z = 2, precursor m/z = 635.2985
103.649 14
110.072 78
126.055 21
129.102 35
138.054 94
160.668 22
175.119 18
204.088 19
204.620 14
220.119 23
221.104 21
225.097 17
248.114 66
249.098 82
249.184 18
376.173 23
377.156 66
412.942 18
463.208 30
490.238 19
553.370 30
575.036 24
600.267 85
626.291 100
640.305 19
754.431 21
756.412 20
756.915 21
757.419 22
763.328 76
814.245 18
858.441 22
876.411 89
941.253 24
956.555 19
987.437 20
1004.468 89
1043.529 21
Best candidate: QHQLYHC[Carbamidomethyl]QR, probability 99%
Mods: carbamidomethylation on C7
Molecular formula: C53H80N20O15S
Monoisotopic mass: 1268.5833 Da
Mass error: -0.7 ppm
Matched intensity: 59%
Backbone bonds with an ion: 6 of 8
Species: Homo sapiens
Observed mass: 1268.582 Da
Stretches of unproven order: Q1-H2, C7-Q8
Peak labels:
y1 +R: 175.12
y3 +C[Carbamidomethyl]Q: 463.21
y4 +H: 600.27
y5 +Y: 763.33
y6 +L: 876.41
y7 +Q: 1004.47
y7-NH3: 987.44
b2-H2O: 248.11
b2-NH3: 249.10
b3-H2O: 376.17
b3-NH3: 377.16
b4-NH3: 490.24
precursor-H2O^2: 626.29
Imm-H: 110.07

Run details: Biological source: Homo sapiens. Experimental condition: material: ejaculated spermatozoa. Protein cleavage by trypsin. Fragmentation | HCD.